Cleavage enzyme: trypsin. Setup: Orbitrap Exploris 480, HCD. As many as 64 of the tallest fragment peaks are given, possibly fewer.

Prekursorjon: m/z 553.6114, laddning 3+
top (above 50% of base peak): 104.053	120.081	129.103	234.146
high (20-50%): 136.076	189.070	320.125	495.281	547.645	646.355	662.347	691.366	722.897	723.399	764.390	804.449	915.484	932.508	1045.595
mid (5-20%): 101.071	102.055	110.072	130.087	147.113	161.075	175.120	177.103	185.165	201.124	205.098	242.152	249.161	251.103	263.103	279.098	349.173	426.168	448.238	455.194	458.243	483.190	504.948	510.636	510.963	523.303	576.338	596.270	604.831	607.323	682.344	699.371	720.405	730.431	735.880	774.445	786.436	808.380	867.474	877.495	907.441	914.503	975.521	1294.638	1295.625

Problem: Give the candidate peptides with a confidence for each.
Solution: MGFDYIQLDKVDSK (0.99)

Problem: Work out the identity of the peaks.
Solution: y1 at 147.11, y2 at 234.15, y3 at 349.17, y4 at 448.24, y5 at 576.34, y6 at 691.37, y7 at 804.45, y8 at 932.51, y9 at 1045.60, y9 2+ at 523.30, y10 2+ at 604.83, y11 2+ at 662.35, y12 2+ at 735.88, y13 2+ at 764.39, b2 at 189.07, y1-H2O at 129.10, y1-NH3 at 130.09, y7-H2O at 786.44, y8-H2O at 914.50, y8-NH3 at 915.48, y8-NH3 2+ at 458.24, a2 at 161.08, internal GF-CO at 177.10, internal GF at 205.10, internal IQ at 242.15, internal DY-CO at 251.10, internal FD at 263.10, internal DY at 279.10, internal GFD at 320.13, internal FDY at 426.17, internal GFDY at 483.19, Q immonium at 101.07, M immonium at 104.05, F immonium at 120.08, Y immonium at 136.08